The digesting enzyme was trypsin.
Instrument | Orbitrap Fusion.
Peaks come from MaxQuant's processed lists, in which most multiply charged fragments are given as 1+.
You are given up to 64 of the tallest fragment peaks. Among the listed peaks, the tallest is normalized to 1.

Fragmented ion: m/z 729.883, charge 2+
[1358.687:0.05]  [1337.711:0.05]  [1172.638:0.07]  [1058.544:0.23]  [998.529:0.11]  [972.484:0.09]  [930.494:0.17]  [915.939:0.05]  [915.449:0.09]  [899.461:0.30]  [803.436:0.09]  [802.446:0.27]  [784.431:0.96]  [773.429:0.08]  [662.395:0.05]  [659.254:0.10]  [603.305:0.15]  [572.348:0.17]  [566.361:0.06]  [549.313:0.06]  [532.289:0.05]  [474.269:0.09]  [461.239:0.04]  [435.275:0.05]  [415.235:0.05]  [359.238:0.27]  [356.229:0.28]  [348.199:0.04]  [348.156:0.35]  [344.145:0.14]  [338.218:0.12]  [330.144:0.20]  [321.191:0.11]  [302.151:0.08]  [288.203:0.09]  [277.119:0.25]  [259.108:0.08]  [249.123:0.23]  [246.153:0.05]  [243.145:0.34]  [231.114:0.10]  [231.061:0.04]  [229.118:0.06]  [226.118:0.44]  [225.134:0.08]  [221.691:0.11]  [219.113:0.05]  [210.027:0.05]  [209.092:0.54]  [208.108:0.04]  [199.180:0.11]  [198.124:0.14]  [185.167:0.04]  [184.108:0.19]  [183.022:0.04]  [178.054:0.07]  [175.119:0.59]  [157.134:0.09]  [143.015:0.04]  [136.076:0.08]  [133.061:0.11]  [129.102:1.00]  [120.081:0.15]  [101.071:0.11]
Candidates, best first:
* EFALVDPDGNLLR (99%)
Mods: none
Theoretical neutral mass: 1457.7514 Da
Backbone bonds with an ion: 8 of 12
Order taken from the database: E1-F2, P7-D8, G9-L11
Ion assignments:
[1358.687:0.05](unknown)  [1337.711:0.05](unknown)  [1172.638:0.07](unknown)  [1058.544:0.23](unknown)  [998.529:0.11](y9+)  [972.484:0.09](unknown)  [930.494:0.17](unknown)  [915.939:0.05](unknown)  [915.449:0.09](unknown)  [899.461:0.30](y8+)  [803.436:0.09](unknown)  [802.446:0.27](unknown)  [784.431:0.96](y7+)  [773.429:0.08](unknown)  [662.395:0.05](unknown)  [659.254:0.10](unknown)  [603.305:0.15](unknown)  [572.348:0.17](y5+)  [566.361:0.06](unknown)  [549.313:0.06](unknown)  [532.289:0.05](unknown)  [474.269:0.09](unknown)  [461.239:0.04](b4+)  [435.275:0.05](unknown)  [415.235:0.05](unknown)  [359.238:0.27](unknown)  [356.229:0.28](unknown)  [348.199:0.04](unknown)  [348.156:0.35](b3+)  [344.145:0.14](unknown)  [338.218:0.12](unknown)  [330.144:0.20](b3-H2O+)  [321.191:0.11](unknown)  [302.151:0.08](unknown)  [288.203:0.09](y2+)  [277.119:0.25](b2+)  [259.108:0.08](b2-H2O+)  [249.123:0.23](a2+)  [246.153:0.05](unknown)  [243.145:0.34](unknown)  [231.114:0.10](unknown)  [231.061:0.04](unknown)  [229.118:0.06](unknown)  [226.118:0.44](unknown)  [225.134:0.08](unknown)  [221.691:0.11](unknown)  [219.113:0.05](unknown)  [210.027:0.05](unknown)  [209.092:0.54](unknown)  [208.108:0.04](unknown)  [199.180:0.11](unknown)  [198.124:0.14](unknown)  [185.167:0.04](unknown)  [184.108:0.19](unknown)  [183.022:0.04](unknown)  [178.054:0.07](unknown)  [175.119:0.59](y1+)  [157.134:0.09](unknown)  [143.015:0.04](unknown)  [136.076:0.08](unknown)  [133.061:0.11](unknown)  [129.102:1.00](unknown)  [120.081:0.15](imm(F))  [101.071:0.11](unknown)